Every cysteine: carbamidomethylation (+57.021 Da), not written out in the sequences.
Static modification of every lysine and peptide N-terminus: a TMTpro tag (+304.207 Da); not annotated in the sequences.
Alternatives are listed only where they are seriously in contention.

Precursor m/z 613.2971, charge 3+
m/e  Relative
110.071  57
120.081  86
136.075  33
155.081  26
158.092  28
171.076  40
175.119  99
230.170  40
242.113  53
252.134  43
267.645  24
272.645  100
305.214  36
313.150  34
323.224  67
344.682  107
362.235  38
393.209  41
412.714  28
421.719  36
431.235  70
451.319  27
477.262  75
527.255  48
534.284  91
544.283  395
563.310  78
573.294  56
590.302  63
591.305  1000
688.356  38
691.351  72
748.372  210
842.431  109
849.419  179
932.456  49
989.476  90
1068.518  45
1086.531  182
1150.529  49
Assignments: 175.119 = y1 +R | 431.235 = y5 | 544.283 = y6 +P[Oxidation] | 272.645 = y6++ | 691.351 = y7 +F | 748.372 = y8 +G | 849.419 = y9 +T | 1150.529 = y12 +PGM[Oxidation] | 362.235 = b1 +G | 477.262 = b2 +D | 534.284 = b3 +G | 591.305 = b4 +G | 688.356 = b5 +P | 842.431 = b7 +PG | 158.092 = y1-NH3 | 527.255 = y6-NH3 | 932.456 = y10-CH4SO | 989.476 = y11-CH4SO | 1086.531 = y12-CH4SO | 573.294 = b4-H2O | 563.310 = a4 | 155.081 = internal GP | 171.076 = internal P[Oxidation]G | 242.113 = internal P[Oxidation]GA | 252.134 = internal GPP | 313.150 = internal P[Oxidation]GAA | 120.081 = immonium F | 305.214 = cleaved tag
Assignment: GDGGPPGM[Oxidation]TGFP[Oxidation]GAAGR, 0.90
Modifications: oxidation on M8 and oxidation on P12
Chemical formula: C71[13C]7H121N21[15N]2O26S
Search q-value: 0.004
Neutral mass: 1836.869 Da

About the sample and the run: Organism(s): Homo sapiens. Digestion: trypsin. MS/MS on Orbitrap Exploris 480, fragmentation by HCD.